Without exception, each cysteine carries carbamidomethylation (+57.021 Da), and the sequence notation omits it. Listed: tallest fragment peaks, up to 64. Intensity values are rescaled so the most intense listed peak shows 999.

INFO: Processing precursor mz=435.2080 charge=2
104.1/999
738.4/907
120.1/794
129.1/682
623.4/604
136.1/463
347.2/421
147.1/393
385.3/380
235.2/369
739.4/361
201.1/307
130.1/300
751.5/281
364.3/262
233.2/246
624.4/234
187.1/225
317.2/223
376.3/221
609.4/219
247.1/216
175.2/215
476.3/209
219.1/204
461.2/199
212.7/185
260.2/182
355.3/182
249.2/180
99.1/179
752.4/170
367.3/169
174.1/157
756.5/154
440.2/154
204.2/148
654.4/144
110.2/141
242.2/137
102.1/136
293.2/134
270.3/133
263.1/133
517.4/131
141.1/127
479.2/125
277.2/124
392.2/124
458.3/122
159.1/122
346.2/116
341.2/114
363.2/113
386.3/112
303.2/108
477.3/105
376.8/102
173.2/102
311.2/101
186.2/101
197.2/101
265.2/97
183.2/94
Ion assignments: 120.1 = imm(F); 129.1 = y1-H2O; 147.1 = y1; 219.1 = a2; 242.2 = y2-H2O; 247.1 = b2; 260.2 = y2; 347.2 = y3; 458.3 = y4-H2O; 476.3 = y4; 623.4 = y5; 624.4 = y5 13C; 738.4 = y6; 739.4 = y6 13C
Likeliest peptide: MDFESLK
Match probability: 99%
Theoretical neutral mass: 868.4001 Da
Error: +1.6 ppm
Matched intensity: 36%
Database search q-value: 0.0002
From protein: Zn-dependent hydrolase of the beta-lactamase fold-like protein (Nmar_0163, A9A1T8)
Species: Nitrosopumilus maritimus
Residues the ladder does not order: none

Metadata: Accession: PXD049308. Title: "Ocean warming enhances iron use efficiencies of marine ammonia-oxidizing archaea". The sample under study is from Nitrosopumilus maritimus SCM1. The sample: strain: SCM1; material: whole cells; medium: trace metal clean medium with 1 mM ammonia. Digest: trypsin. Source instrument: Orbitrap Fusion. Expect fragment mass errors of up to 0.5 m/z.